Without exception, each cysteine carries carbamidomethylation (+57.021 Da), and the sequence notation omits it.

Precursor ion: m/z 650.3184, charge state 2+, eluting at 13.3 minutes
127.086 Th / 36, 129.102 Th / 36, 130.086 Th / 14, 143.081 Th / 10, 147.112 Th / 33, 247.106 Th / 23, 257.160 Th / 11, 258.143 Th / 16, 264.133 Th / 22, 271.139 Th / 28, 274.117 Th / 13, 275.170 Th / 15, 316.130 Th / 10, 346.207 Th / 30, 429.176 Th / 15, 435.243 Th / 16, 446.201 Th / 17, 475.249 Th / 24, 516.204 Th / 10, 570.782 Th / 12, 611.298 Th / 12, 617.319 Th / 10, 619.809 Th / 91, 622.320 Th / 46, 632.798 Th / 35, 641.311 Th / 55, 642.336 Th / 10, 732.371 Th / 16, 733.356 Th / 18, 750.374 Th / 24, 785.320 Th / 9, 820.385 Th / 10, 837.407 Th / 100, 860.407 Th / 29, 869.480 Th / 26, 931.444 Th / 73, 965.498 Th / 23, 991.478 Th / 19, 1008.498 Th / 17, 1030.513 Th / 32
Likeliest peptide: QYK(carb)SQFEAQK
Conf.: fairly high
Competing matches: n/a
Mods: carbamylation on K3; Molecular formula: C57H86N16O19; Monoisotopic mass: 1298.6255 Da; Precursor mass error: -2.5 ppm; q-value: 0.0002
Ions assigned:
  129.102 y1-H2O
  130.086 y1-NH3
  147.112 y1
  257.160 y2-H2O
  258.143 y2-NH3
  264.133 a2
  274.117 b2-H2O
  275.170 y2
  346.207 y3
  446.201 b3-NH3
  475.249 y4
  622.320 y5
  641.311 prec-H2O++
  732.371 y6-H2O
  750.374 y6
  820.385 y7-NH3
  837.407 y7
  991.478 y8-NH3
  1008.498 y8

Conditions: The sample was taken from Homo sapiens. Protease used: trypsin. Acquisition: HCD on Orbitrap Exploris 480.